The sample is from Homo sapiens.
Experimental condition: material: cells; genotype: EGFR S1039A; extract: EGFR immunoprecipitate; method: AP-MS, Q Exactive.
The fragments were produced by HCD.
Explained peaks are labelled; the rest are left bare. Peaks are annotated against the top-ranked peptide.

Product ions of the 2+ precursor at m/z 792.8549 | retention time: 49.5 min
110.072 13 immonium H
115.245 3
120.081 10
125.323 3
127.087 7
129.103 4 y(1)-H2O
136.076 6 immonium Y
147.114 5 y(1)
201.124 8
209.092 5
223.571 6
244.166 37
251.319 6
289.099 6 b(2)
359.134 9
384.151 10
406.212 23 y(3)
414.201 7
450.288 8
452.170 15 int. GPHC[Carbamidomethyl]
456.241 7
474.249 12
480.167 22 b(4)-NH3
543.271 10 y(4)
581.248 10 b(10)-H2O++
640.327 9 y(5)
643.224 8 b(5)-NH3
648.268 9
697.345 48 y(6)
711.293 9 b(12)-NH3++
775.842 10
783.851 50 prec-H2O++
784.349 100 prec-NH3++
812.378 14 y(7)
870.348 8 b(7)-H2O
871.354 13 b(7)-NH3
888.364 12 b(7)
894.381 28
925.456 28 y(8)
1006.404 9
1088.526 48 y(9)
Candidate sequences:
  QC[Carbamidomethyl]AHYIDGPHC[Carbamidomethyl]VK: 99%
Molecular formula: C67H101N21O20S2
Theoretical neutral mass: 1583.6973 Da
Cleavages seen: 9 of 12
Measured neutral mass: 1583.695 Da